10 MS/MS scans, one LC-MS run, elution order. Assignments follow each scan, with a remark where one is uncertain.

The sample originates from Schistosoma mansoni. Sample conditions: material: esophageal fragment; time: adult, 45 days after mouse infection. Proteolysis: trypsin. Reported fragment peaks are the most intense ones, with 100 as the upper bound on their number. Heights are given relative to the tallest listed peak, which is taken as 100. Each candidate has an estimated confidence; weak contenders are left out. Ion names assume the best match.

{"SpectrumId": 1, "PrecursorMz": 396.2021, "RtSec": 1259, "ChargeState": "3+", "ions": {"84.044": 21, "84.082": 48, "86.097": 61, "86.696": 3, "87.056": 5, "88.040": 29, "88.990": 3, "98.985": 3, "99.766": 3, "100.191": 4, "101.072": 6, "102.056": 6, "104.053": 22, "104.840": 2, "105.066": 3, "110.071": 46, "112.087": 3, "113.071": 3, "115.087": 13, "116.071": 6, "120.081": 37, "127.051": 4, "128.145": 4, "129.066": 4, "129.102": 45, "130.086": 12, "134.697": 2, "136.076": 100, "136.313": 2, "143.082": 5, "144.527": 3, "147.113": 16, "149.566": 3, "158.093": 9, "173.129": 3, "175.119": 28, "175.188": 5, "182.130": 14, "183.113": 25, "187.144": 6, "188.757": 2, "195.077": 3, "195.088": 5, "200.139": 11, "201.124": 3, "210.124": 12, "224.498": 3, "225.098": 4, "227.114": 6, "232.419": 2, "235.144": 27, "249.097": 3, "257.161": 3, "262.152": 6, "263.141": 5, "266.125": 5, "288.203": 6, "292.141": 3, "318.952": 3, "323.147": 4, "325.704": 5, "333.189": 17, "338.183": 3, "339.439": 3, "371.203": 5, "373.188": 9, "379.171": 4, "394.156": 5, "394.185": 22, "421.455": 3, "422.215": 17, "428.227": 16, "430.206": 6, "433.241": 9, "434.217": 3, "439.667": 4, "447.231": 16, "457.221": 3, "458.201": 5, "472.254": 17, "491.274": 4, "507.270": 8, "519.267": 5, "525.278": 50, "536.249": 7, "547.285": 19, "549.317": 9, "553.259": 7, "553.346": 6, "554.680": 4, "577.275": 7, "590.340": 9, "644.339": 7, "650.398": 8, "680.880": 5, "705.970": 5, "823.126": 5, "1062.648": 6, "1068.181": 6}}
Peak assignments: immonium Q-NH3 at 84.044; immonium K-NH3 at 84.082; immonium D at 88.040; a1 at 101.072; immonium H at 110.071; y1-H2O at 129.102; y1-NH3 at 130.086; immonium Y at 136.076; y1 at 147.113; a2 at 200.139; b2-H2O at 210.124; y5++ at 263.141; int PGH at 292.141; y3 at 371.203; b3-H2O at 373.188; int PGHS at 379.171; y4 at 428.227; b4-H2O at 472.254; y5-H2O at 507.270; y5 at 525.278; b5 at 547.285
Candidate sequences:
  QVYVGDPGHSK [95%]
Modifications: none; Explained intensity: 45%; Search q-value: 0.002

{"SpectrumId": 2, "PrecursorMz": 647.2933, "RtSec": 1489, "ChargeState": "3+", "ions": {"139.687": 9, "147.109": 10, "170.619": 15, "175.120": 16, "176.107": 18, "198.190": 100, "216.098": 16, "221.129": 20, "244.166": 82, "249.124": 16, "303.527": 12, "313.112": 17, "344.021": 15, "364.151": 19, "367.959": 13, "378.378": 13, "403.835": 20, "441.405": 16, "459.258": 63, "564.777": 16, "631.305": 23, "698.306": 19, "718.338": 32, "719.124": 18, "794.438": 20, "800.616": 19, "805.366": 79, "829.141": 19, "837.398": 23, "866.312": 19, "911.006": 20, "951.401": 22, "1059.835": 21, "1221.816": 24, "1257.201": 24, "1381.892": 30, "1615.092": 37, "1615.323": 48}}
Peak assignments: a2 at 221.129; y2 at 244.166; b2 at 249.124; b3 at 364.151; y4 at 459.258; y6 at 631.305; y7 at 718.338; y8 at 805.366
Candidate sequences:
  FTDVTNNSQQSSGDTNPK [90%]
Modifications: none; Explained intensity: 33%; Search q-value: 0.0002

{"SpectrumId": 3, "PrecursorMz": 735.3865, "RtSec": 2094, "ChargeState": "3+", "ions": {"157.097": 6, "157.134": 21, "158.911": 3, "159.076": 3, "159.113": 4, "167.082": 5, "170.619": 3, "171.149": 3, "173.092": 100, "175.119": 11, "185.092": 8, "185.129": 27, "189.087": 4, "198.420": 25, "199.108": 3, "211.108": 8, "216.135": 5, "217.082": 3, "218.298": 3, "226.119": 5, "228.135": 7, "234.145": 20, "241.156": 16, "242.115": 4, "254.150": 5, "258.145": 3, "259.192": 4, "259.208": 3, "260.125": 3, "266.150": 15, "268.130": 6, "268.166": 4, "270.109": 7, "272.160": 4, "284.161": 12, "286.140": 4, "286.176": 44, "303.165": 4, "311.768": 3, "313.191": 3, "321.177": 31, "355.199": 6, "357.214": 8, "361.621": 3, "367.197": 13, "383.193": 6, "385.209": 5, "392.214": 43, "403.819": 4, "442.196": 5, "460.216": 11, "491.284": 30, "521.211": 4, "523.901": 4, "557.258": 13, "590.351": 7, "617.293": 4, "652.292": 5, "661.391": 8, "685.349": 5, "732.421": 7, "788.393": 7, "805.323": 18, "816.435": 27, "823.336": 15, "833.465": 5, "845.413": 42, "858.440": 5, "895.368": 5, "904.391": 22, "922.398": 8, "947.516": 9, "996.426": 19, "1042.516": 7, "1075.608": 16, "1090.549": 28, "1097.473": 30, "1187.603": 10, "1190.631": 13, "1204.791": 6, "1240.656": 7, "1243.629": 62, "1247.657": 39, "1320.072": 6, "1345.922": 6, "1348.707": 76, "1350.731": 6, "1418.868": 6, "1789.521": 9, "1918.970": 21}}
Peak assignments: int PS-CO at 157.097; int AI-CO at 157.134; int AS at 159.076; int PS-H2O at 167.082; b2 at 173.092; int PS at 185.092; int AI at 185.129; int SE-CO at 189.087; y2-H2O at 216.135; int SE at 217.082; y2 at 234.145; int IAS-H2O at 254.150; int VTG at 258.145; int PSV-H2O at 266.150; b3-H2O at 268.166; int IAS at 272.160; int PSV at 284.161; b3 at 286.176; y3-H2O at 303.165; y3 at 321.177; b4 at 357.214; int PSVT at 385.209; y4 at 392.214; y5 at 491.284; int PSVTGD at 557.258; y6 at 590.351; y7 at 661.391; y8 at 732.421; y17++ at 816.435; y9 at 833.465; y10 at 947.516; y11 at 1075.608; y12 at 1190.631; y13 at 1247.657; y14 at 1348.707; y20 at 1918.970
Candidate sequences:
  TAIASEPSVTGDKNTAAVVASSK [99%]
Modifications: none; Explained intensity: 56%; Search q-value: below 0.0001

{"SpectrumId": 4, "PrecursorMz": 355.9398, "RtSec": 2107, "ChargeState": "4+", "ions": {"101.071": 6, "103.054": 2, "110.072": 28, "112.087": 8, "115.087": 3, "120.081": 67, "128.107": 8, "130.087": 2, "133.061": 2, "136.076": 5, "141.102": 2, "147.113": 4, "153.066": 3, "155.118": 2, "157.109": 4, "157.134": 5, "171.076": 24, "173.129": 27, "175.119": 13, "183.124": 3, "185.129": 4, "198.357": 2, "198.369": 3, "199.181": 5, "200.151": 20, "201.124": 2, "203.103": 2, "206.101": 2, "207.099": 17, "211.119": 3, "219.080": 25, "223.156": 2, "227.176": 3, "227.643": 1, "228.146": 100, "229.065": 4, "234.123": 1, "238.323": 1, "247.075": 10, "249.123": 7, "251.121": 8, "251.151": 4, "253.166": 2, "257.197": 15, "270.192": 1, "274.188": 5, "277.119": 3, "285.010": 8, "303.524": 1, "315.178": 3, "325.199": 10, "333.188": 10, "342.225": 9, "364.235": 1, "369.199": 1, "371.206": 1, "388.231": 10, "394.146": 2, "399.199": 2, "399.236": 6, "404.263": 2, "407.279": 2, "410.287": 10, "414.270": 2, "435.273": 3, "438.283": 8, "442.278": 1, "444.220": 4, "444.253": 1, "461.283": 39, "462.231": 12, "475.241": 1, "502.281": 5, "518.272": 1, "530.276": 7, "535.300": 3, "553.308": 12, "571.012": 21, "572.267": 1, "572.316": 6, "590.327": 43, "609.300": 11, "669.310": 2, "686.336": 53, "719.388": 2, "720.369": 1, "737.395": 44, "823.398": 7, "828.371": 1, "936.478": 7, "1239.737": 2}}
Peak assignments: immonium R-NH3 at 112.087; immonium F at 120.081; y1-NH3 at 130.087; y1 at 147.113; a2 at 200.151; b2-NH3 at 211.119; int DM-CO at 219.080; b2 at 228.146; int DM at 247.075; int FE-CO at 249.123; int FE at 277.119; int GTR at 315.178; b3 at 325.199; y6++ at 369.199; int DMF at 394.146; y3 at 404.263; a4 at 410.287; b4 at 438.283; int EGTR at 444.220; y4-NH3 at 444.253; y4 at 461.283; b5-H2O at 535.300; b5 at 553.308; y5-H2O at 572.316; y5 at 590.327; y6-H2O at 719.388; y6-NH3 at 720.369; y6 at 737.395
Candidate sequences:
  RAPIDMFEGTRK [99%]
Modifications: none; Explained intensity: 52%; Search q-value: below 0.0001

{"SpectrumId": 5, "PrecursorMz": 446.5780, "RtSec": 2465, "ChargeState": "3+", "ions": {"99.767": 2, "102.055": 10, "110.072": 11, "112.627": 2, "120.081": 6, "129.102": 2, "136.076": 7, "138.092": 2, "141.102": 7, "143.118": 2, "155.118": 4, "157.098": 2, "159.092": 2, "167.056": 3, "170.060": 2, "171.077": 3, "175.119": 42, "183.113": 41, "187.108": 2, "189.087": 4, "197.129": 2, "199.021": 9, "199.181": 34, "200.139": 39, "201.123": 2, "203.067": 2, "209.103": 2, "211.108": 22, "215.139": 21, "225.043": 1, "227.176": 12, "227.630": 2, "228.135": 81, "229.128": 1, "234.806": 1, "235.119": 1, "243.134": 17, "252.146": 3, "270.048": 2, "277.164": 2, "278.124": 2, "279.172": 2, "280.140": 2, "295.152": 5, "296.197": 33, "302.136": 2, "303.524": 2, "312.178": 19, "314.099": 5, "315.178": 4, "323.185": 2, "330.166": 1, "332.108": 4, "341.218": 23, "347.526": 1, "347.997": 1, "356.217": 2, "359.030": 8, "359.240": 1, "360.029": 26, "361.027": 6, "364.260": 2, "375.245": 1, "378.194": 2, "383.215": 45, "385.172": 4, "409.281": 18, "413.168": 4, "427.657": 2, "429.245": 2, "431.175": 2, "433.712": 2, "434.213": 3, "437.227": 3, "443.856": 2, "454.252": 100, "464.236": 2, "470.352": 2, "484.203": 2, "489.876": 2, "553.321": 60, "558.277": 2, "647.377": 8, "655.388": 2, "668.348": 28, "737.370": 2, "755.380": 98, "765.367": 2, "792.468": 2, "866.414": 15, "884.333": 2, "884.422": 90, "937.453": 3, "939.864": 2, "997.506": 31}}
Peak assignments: immonium E at 102.055; immonium H at 110.072; y1 at 175.119; int LL-CO at 199.181; a2 at 200.139; int SD at 203.067; int AH at 209.103; b2-NH3 at 211.108; int LE-CO at 215.139; int LL at 227.176; y4++ at 227.630; b2 at 228.135; int LE at 243.134; y5++ at 277.164; int AAH at 280.140; y2-NH3 at 295.152; int SDV at 302.136; y2 at 312.178; int ESD-H2O at 314.099; int LES at 330.166; int ESD at 332.108; b3 at 341.218; int LLE at 356.217; y7++ at 378.194; y3 at 383.215; int ESDV at 431.175; y8-H2O++ at 433.712; y4-NH3 at 437.227; y4 at 454.252; y5 at 553.321; y6 at 668.348; y7-H2O at 737.370; y7 at 755.380; y8-H2O at 866.414; y8 at 884.422; y9 at 997.506
Candidate sequences:
  LNLLESDVAAHR [99%]
Modifications: none; Explained intensity: 75%; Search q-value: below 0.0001

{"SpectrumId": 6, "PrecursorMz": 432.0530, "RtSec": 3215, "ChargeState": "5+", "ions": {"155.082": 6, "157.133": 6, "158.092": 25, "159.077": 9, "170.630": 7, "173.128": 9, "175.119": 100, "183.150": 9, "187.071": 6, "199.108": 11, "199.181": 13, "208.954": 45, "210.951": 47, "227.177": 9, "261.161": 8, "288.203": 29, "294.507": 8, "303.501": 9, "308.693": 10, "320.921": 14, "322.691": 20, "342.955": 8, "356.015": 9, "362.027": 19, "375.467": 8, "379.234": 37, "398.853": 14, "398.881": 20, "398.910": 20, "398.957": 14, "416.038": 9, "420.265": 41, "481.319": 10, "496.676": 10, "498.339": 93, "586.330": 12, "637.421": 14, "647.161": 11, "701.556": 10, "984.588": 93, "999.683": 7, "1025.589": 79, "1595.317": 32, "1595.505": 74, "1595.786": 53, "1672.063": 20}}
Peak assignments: y1-NH3 at 158.092; int GE-CO at 159.077; y1 at 175.119; int GE at 187.071; int IL-CO at 199.181; int IL at 227.177; y2 at 288.203; b5++ at 322.691; b6++ at 379.234; y7++ at 420.265; y4-NH3 at 481.319; y4 at 498.339; b10-NH3++ at 586.330; y5-NH3 at 637.421; b8 at 984.588; y9 at 1025.589
Candidate sequences:
  RRPPHILNFGEANRPLLR [90%]
Modifications: none; Explained intensity: 53%; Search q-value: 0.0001

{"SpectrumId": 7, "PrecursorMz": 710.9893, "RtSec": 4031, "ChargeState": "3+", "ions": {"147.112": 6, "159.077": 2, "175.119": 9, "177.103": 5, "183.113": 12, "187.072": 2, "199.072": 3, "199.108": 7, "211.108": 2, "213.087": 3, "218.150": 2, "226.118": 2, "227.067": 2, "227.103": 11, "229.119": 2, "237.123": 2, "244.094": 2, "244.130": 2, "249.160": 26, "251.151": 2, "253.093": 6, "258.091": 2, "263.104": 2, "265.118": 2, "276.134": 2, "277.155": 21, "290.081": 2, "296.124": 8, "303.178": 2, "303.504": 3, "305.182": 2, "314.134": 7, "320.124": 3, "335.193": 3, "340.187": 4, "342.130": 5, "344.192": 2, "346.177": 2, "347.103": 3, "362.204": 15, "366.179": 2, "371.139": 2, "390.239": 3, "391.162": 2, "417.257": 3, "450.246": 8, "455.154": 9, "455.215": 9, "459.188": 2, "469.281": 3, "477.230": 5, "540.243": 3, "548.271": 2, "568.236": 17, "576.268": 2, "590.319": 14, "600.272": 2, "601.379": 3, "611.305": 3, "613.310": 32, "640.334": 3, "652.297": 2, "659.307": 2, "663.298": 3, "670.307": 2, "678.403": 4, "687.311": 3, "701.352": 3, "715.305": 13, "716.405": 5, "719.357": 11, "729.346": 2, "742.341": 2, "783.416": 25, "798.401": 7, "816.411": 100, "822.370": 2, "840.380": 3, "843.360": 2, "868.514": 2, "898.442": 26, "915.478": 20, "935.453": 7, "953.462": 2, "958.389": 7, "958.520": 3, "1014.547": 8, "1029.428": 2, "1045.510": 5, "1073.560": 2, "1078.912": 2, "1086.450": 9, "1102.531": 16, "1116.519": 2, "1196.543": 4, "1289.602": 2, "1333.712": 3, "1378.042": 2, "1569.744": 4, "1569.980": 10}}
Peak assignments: y1 at 175.119; int DAG at 244.094; b2 at 253.093; int AGF at 276.134; y2 at 303.178; int GFD at 320.124; int FQD at 391.162; y3 at 450.246; b4 at 455.154; a5 at 540.243; b5 at 568.236; y4 at 613.310; a6 at 687.311; b6 at 715.305; y6 at 783.416; b7 at 843.360; y7 at 898.442; b8 at 958.389; b9 at 1029.428; y8 at 1045.510; b10 at 1086.450; y9 at 1102.531
Candidate sequences:
  DHSDLFQDAGFDAVYFQR [99%]
Modifications: none; Explained intensity: 31%; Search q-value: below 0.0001
Probably mixed in: LYIYSPDTYVVPELDGSAK [z=3] - y1 at 147.112; y2 at 218.150; b2 at 277.155; y3 at 305.182; y4 at 362.204; b3 at 390.239; y5 at 477.230; y6 at 590.319; b5 at 640.334; y7 at 719.357; y8 at 816.411; y9 at 915.478; b8 at 953.462; y10 at 1014.547; b9 at 1116.519

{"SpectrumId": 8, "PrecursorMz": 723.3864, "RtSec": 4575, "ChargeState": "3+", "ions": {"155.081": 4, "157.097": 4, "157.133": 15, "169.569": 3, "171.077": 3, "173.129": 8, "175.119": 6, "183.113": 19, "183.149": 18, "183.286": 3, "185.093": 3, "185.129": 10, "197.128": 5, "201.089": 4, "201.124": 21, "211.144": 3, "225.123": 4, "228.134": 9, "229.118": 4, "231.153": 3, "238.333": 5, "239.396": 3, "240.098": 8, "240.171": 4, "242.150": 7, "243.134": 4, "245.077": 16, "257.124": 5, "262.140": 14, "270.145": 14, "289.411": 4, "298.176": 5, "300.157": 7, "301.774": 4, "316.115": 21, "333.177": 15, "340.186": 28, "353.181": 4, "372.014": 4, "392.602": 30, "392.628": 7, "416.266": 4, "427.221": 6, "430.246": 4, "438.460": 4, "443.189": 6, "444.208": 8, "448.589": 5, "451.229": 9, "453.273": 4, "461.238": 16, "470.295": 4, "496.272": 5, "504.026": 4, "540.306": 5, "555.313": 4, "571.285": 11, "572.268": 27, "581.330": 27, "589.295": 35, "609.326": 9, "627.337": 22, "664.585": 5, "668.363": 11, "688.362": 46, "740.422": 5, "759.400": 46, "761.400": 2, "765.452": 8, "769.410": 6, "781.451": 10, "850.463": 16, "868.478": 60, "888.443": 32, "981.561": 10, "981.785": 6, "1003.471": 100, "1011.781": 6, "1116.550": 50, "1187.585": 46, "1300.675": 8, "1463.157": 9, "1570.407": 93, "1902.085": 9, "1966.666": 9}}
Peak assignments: int SP-CO at 157.097; int IA-CO at 157.133; a2 at 173.129; b2-H2O at 183.113; int PI-CO at 183.149; int SP at 185.093; int IA at 185.129; int EA at 201.089; b2 at 201.124; int PI at 211.144; int IE-H2O at 225.123; int VQ at 228.134; int ID at 229.118; int LQ at 242.150; int IE at 243.134; int DE at 245.077; int QQ at 257.124; y2 at 262.140; b3-H2O at 270.145; int SPI at 298.176; int AID at 300.157; int DEA at 316.115; y3 at 333.177; int PIE at 340.186; int SPIE at 427.221; int QQAD at 443.189; y4-NH3 at 444.208; int PIEL at 453.273; y4 at 461.238; y5-H2O at 571.285; y5-NH3 at 572.268; int PIELQ at 581.330; y5 at 589.295; b6-H2O at 609.326; b6 at 627.337; y6 at 688.362; b7 at 740.422; y7 at 759.400; b8-H2O at 850.463; b8 at 868.478; y8 at 888.443; b9 at 981.561; y9 at 1003.471; y10 at 1116.550; y11 at 1187.585; y12 at 1300.675
Candidate sequences:
  VTSPIELQIAIDEAVQQADK [99%]
Modifications: none; Explained intensity: 72%; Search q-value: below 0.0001

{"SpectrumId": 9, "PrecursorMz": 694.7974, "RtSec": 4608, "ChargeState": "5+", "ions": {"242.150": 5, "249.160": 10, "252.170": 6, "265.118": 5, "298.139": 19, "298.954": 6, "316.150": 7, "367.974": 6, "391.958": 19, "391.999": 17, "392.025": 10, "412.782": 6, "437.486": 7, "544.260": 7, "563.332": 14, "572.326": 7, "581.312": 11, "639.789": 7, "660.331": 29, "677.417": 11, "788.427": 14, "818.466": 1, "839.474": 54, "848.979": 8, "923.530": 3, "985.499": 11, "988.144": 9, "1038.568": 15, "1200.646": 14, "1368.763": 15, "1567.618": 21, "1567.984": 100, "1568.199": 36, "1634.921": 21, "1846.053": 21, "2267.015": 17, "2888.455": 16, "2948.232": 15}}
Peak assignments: b5++ at 249.160; y6 at 660.331; y7 at 788.427; y9 at 1038.568; y14 at 1634.921
Candidate sequences:
  AKPLSSFRDPALATGIPILQLLEHIKPNSTNK [60%]

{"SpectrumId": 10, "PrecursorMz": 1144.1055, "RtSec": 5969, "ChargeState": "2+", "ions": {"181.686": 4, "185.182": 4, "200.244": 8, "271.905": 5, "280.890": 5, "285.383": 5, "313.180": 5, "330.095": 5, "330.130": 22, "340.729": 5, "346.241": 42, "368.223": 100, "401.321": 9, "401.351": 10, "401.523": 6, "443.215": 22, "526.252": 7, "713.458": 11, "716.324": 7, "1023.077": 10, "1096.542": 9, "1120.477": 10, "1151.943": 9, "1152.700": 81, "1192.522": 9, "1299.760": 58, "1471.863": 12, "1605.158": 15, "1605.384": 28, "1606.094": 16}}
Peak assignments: b3 at 330.130; b4 at 443.215; b5-H2O at 526.252; y10 at 1152.700; y11 at 1299.760
Candidate sequences:
  [+42.0106]-TADLTDESLFPIAILIDELR [60%]